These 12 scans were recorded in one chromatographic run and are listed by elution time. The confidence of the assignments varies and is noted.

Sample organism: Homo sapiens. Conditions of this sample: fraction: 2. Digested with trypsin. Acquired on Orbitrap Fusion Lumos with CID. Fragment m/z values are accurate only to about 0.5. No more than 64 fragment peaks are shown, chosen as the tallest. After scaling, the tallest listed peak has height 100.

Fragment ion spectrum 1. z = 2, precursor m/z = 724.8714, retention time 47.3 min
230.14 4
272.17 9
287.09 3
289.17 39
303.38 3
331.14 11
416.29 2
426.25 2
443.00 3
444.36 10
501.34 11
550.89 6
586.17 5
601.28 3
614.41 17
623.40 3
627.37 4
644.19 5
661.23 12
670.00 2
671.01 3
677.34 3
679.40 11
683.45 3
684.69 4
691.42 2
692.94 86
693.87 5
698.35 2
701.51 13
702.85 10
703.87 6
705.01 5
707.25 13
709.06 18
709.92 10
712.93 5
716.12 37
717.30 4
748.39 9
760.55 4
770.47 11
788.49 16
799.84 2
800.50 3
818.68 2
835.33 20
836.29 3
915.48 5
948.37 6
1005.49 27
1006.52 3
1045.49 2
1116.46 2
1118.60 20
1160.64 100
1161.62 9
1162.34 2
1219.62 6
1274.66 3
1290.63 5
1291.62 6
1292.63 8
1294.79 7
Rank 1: (+229.16)-TLGLSSPC(+57.02)DNR
Match probability: 0.99
Matched intensity: 60%
Bond coverage: 9 of 10
Annotation:
ion	m/z
y2-NH3	272.17
y2	289.17
a1	303.38
b1 or y5(2+)	331.14
a2	416.29
b2-H2O	426.25
b2	444.36
b3	501.34
b4	614.41
y5-NH3	644.19
y5	661.23
b5-H2O	683.45
b5	701.51
precursor-H2O(2+)	716.12
y6	748.39
a6	760.55
b6-H2O	770.47
b6	788.49
y7	835.33
y7 13C	836.29
y8	948.37
y9	1005.49
y9 13C	1006.52
b8	1045.49
y10	1118.60
b9	1160.64
b9 13C	1161.62
b10	1274.66

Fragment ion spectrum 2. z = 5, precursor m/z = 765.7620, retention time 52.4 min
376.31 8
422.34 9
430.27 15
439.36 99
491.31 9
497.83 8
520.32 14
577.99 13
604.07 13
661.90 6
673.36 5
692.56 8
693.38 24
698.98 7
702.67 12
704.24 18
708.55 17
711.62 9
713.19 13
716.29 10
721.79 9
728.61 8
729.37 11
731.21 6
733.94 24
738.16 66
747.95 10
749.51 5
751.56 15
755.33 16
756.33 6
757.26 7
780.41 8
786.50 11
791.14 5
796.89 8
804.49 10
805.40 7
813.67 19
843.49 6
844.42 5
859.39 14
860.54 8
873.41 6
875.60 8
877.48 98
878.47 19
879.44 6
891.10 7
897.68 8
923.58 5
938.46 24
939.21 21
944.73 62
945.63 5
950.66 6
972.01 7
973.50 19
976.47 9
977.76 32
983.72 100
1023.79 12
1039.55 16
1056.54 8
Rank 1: (+229.16)-NAEQNGPVDGQGDNPGPQAAEQGTDTAVPSDSDK(+229.16)
Match probability: 0.90
Matched intensity: 35%
Bond coverage: 13 of 33
Annotation:
ion	m/z
y1	376.31
y6(2+)	439.36
y2	491.31
y4	693.38
y12(2+)	711.62
y5	780.41
b5	786.50
b6	843.49
y6-H2O	859.39
y6-H2O 13C	860.54
y15(2+)	875.60
y6	877.48
y6 13C	878.47
b17(2+)	939.21
y7	976.47
y18(2+)	1023.79
b8	1039.55

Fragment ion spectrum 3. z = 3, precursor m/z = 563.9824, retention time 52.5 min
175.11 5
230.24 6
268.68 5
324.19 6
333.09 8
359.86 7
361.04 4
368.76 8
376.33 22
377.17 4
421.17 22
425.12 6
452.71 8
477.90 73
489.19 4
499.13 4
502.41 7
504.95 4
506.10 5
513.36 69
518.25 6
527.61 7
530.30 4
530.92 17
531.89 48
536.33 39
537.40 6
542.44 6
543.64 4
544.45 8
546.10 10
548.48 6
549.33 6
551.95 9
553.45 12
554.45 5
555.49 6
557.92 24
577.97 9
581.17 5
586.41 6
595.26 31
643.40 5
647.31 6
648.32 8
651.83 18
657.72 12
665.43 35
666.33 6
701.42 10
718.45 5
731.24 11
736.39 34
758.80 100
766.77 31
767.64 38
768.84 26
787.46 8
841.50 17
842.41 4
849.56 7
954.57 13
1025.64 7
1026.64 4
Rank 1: (+229.16)-QLQNQLAEC(+57.02)K(+229.16)
Match probability: 0.99
Matched intensity: 45%
Bond coverage: 7 of 9
Annotation:
ion	m/z
y2(2+)	268.68
y4(2+)	368.76
y1	376.33
y1 13C	377.17
b5(2+)	421.17
b6(2+)	477.90
y6(2+)	489.19
b7(2+)	513.36
y2	536.33
y7(2+)	546.10
precursor-H2O(3+)	557.92
b8(2+)	577.97
y3-H2O	647.31
y3-NH3	648.32
y3	665.43
y3 13C	666.33
y4-H2O	718.45
y4	736.39
b5	841.50
b5 13C	842.41
y5	849.56
b6	954.57
b7	1025.64
b7 13C	1026.64

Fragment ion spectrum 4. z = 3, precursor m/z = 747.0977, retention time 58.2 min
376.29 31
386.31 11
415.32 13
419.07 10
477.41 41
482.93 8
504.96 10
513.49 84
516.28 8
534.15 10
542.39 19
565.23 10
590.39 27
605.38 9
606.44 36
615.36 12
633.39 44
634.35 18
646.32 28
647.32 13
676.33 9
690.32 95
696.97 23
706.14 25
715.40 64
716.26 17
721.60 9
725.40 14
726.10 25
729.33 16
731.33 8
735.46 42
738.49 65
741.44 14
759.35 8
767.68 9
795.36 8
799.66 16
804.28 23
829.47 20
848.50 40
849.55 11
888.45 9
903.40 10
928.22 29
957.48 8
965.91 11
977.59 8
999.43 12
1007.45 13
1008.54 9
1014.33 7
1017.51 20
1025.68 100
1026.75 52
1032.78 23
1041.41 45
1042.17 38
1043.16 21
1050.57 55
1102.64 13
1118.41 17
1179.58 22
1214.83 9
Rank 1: (+229.16)-GSASTPVQGSIPEGK(+229.16)PLR
Match probability: 0.90
Matched intensity: 31%
Bond coverage: 7 of 17
Annotation:
ion	m/z
y7(2+)	513.49
b10-H2O(2+)	542.39
b5-H2O	615.36
b5	633.39
b5 13C	634.35
y11(2+)	706.14
precursor-H2O(3+)	741.44
y5	799.66
y13(2+)	804.28
b7	829.47
b15(2+)	928.22
b8	957.48
b9	1014.33
y7	1025.68
y7 13C	1026.75
b11	1214.83

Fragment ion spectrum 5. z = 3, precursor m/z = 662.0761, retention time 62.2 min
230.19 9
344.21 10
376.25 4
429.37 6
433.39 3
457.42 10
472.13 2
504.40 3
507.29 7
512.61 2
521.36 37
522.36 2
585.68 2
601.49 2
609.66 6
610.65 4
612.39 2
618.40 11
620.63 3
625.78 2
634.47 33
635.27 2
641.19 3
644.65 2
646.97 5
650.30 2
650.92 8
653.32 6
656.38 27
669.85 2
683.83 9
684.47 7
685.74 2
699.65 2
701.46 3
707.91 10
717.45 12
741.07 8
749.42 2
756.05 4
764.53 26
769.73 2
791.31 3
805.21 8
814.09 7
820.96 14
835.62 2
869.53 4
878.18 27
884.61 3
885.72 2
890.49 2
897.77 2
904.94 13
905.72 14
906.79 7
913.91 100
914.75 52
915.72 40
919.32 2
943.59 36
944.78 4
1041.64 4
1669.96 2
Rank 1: (+229.16)-NILNK(+229.16)PEVNQK(+229.16)
Match probability: 0.99
Matched intensity: 40%
Bond coverage: 9 of 10
Annotation:
ion	m/z
b1	344.21
y1	376.25
a2	429.37
b2	457.42
y2	504.40
b5(2+)	521.36
y3	618.40
b7(2+)	634.47
y7(2+)	650.92
b8(2+)	683.83
b4	684.47
y8(2+)	707.91
y4	717.45
b9(2+)	741.07
y9(2+)	764.53
b10(2+)	805.21
y10(2+)	820.96
y6	943.59
y6 13C	944.78
b5	1041.64

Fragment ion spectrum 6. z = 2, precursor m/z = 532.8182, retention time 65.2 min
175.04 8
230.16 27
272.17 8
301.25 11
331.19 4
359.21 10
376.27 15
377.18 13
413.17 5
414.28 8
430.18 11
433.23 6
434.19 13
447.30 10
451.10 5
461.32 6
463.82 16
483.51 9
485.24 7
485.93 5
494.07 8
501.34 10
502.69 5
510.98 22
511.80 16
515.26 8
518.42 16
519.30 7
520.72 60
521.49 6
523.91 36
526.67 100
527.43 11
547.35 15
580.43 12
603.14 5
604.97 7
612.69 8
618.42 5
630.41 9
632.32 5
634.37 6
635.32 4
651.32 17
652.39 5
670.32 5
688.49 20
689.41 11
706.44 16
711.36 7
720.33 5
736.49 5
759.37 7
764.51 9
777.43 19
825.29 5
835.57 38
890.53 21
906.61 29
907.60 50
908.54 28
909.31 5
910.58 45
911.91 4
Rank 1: (+229.16)-ALYEAIR
Match probability: 0.55
Could also be: (+229.16)-FEISAIR (prob. 0.10); (+229.16)-EAVTFLR (prob. 0.05)
Annotation for the first candidate:
ion	m/z
y1	175.04
b1	301.25
y3	359.21
b2	414.28
precursor-H2O(2+)	523.91
y5-NH3	634.37
y5	651.32
y5 13C	652.39
b4-H2O	688.49
b4-H2O 13C	689.41
b4	706.44
b5-H2O	759.37
y6	764.51
b5	777.43
b6	890.53

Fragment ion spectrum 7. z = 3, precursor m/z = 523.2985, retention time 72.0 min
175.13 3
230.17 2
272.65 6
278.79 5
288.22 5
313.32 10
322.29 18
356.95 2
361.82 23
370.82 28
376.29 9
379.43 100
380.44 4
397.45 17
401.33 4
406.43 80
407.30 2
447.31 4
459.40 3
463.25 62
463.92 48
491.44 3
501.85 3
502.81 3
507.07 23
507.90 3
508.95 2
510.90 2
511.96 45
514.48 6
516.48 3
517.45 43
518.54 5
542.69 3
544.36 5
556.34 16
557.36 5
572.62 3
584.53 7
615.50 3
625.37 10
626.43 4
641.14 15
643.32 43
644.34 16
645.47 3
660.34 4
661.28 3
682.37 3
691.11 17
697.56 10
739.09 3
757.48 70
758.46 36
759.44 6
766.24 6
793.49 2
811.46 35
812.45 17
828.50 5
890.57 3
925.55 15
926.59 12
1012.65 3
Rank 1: (+229.16)-TPQSPAPC(+57.02)VLLR
Match probability: 0.99
Matched intensity: 70%
Bond coverage: 8 of 11
Annotation:
ion	m/z
y1	175.13
y2	288.22
b5(2+) or y6-NH3(2+)	370.82
y6(2+)	379.43
b6-H2O(2+)	397.45
y3	401.33
b6(2+)	406.43
y8(2+)	463.25
y9(2+)	507.07
precursor-H2O(3+)	517.45
b3	556.34
b3 13C	557.36
b4-H2O	625.37
b10(2+)	641.14
b4	643.32
b4 13C	644.34
y5	660.34
b11(2+)	697.56
y6	757.48
y6 13C	758.46
b6-H2O	793.49
b6	811.46
b6 13C	812.45
y7	828.50
y8	925.55
y9	1012.65

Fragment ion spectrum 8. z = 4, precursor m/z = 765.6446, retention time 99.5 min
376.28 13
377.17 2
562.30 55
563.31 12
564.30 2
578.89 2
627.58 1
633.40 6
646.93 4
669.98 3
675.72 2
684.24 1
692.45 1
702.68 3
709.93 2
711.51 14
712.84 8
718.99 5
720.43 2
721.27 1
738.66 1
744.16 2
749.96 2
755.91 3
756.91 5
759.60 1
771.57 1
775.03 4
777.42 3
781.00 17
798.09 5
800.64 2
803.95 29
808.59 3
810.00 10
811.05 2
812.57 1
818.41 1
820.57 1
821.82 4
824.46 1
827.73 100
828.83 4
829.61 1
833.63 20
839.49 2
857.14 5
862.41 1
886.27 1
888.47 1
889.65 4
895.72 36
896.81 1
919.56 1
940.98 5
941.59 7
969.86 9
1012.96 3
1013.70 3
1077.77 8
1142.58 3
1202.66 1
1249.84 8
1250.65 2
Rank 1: (+229.16)-NDIEWGVLHQPPPPAGSEEGSAWK(+229.16)
Match probability: 0.99
Matched intensity: 31%
Bond coverage: 11 of 23
Annotation:
ion	m/z
y1	376.28
y1 13C	377.17
y2	562.30
y2 13C	563.31
y3	633.40
b10(2+)	711.51
y5	777.42
b12(2+)	808.59
b13(2+)	857.14
b15(2+)	940.98
b16(2+)	969.86
b17(2+)	1012.96
b18(2+)	1077.77
b22(2+)	1249.84

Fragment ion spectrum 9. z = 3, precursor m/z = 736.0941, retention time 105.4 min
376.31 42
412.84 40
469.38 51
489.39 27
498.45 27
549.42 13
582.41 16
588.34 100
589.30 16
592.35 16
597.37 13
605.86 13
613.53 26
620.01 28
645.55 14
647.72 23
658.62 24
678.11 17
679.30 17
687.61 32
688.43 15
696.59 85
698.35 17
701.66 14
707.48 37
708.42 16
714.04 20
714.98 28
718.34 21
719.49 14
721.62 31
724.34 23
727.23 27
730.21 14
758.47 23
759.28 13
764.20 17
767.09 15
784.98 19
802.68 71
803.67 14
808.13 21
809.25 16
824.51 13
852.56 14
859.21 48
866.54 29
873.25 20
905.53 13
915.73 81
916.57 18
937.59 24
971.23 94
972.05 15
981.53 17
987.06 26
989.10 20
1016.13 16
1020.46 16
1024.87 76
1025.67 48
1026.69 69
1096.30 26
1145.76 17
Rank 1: (+229.16)-FSQFLETEYK(+229.16)VK(+229.16)
Match probability: 0.90
Matched intensity: 18%
Bond coverage: 8 of 11
Annotation:
ion	m/z
y1	376.31
y4(2+)	498.45
b3	592.35
y6(2+)	613.53
y7(2+)	678.11
b9(2+)	687.61
precursor-H2O(3+)	730.21
y9(2+)	808.13
b5	852.56
b10(2+)	866.54
y11(2+)	915.73
b6	981.53

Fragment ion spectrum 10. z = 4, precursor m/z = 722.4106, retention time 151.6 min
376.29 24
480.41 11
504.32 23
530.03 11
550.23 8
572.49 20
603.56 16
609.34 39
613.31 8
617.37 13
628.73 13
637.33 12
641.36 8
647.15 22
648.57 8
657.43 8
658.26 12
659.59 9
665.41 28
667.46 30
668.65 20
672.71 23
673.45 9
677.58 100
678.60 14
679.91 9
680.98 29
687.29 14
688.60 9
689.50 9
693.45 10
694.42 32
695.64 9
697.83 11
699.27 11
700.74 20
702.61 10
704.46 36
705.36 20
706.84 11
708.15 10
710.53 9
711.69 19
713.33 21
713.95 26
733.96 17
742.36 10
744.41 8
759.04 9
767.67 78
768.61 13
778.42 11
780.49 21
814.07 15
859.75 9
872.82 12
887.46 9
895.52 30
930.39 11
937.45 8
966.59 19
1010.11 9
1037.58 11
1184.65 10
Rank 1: (+229.16)-EATTLTIVFSQLPLPSPQETQK(+229.16)
Match probability: 0.90
Matched intensity: 25%
Bond coverage: 5 of 21
Annotation:
ion	m/z
y1	376.29
y6(2+) or b7(2+)	480.41
y2	504.32
y8(2+)	572.49
y10(2+)	677.58
y11(2+)	733.96
b12(2+)	767.67
b14(2+)	872.82

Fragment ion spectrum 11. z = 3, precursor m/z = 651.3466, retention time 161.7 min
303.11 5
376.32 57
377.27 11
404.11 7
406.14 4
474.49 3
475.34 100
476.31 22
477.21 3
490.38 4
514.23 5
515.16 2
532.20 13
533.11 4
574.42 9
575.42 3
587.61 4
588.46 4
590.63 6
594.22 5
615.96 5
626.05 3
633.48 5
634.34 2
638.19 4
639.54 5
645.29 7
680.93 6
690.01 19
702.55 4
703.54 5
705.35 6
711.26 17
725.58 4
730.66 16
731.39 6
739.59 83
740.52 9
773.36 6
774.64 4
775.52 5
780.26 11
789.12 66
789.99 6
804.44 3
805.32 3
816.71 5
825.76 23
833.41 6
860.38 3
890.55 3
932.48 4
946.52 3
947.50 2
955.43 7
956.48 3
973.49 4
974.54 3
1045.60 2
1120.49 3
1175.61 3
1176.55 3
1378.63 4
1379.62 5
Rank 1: (+42.01)-METQLQSIFEEVVK(+229.16)
Match probability: 0.99
Matched intensity: 77%
Bond coverage: 12 of 13
Annotation:
ion	m/z
b2	303.11
y1	376.32
y1 13C	377.27
b3	404.11
y2	475.34
y2 13C	476.31
y6(2+)	490.38
b4-H2O	514.23
b4	532.20
b4 13C	533.11
y3	574.42
y3 13C	575.42
b5	645.29
b11(2+)	690.01
y4	703.54
y10(2+)	711.26
b12-H2O(2+)	730.66
b12(2+)	739.59
b6	773.36
b13-H2O(2+) or b13-NH3(2+)	780.26
b13(2+)	789.12
y12(2+)	825.76
b7	860.38
b8-H2O	955.43
b8	973.49
b9	1120.49
b11	1378.63

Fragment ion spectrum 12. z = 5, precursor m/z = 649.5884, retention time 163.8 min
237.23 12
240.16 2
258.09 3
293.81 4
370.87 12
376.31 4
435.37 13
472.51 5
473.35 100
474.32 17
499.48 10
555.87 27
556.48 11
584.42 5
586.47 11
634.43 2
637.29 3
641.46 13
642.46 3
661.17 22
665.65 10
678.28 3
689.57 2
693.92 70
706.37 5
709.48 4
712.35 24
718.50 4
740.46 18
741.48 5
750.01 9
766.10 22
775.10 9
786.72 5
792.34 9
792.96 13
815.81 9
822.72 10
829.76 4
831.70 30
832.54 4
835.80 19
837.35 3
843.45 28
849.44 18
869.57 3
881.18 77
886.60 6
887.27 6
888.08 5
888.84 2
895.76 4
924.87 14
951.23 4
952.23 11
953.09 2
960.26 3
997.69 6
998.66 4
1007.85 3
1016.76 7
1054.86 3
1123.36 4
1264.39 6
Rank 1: (+229.16)-ALGLGVEQLPVVFEDVVLHQATILPK(+229.16)
Match probability: 0.90
Matched intensity: 41%
Bond coverage: 11 of 25
Annotation:
ion	m/z
y2(2+)	237.23
y3(2+)	293.81
b6(2+)	370.87
y1	376.31
b7(2+)	435.37
y2	473.35
y2 13C	474.32
b8(2+)	499.48
b9(2+)	555.87
b4	584.42
y3	586.47
b5	641.46
b5 13C	642.46
y17(3+)	712.35
b6	740.46
b6 13C	741.48
y18(3+)	750.01
y20(3+)	835.80
b7	869.57
b8	997.69
b8 13C	998.66
b18(2+)	1054.86
b19(2+)	1123.36